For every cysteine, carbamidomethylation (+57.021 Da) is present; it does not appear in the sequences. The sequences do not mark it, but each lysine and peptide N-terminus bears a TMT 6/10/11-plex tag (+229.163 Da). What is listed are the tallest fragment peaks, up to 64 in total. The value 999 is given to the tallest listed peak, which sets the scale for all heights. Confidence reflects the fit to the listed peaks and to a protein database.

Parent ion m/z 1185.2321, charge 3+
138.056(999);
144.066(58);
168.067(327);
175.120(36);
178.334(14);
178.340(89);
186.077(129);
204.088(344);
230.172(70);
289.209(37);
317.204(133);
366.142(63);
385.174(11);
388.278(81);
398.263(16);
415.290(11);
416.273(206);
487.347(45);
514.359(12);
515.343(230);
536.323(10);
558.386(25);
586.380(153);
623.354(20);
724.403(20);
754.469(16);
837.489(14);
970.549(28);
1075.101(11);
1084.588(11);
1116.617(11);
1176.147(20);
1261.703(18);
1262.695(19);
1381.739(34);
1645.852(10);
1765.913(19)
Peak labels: none
Interpretation: none found
Measured neutral mass: 3552.674 Da

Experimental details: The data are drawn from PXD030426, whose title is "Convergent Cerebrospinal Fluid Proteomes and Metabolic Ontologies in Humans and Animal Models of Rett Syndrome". Organisms in this study: Homo sapiens and Rattus norvegicus. The protein sample was treated with trypsin for digestion. The mass spectrometer used was Orbitrap Fusion Lumos, with HCD as the fragmentation method.